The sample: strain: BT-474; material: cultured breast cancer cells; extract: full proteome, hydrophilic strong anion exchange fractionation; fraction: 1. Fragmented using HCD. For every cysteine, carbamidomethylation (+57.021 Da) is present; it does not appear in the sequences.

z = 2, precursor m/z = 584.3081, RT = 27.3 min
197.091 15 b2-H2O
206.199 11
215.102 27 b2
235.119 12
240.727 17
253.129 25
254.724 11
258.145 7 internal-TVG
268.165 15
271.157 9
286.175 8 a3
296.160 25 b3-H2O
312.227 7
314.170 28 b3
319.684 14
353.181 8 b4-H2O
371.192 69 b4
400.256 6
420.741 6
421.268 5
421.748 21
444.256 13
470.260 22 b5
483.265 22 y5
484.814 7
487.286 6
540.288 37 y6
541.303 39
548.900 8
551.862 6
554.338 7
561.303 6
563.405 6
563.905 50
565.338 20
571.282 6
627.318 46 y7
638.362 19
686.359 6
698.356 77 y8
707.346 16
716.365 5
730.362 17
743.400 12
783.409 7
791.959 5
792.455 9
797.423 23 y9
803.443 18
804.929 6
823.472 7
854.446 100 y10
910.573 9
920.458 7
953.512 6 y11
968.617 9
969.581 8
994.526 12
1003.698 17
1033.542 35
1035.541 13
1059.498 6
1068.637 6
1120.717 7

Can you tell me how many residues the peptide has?
Length: 13 residues.

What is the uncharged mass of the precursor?
That works out to 1166.602 Da: (m/z − 1.00728) × 2.

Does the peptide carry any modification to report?
Yes. Modification entry: acetylation on the N-terminus.

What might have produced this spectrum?
(+42.01)-ATVGVASGPGPGR 99%

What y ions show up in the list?
y5, y6, y7, y8, y9, y10 and y11.

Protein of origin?
Cytoplasmic dynein 2 intermediate chain 2 (DYNC2I2, Q96EX3), residues 22 to 34.

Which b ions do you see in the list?
b2, b3, b4 and b5.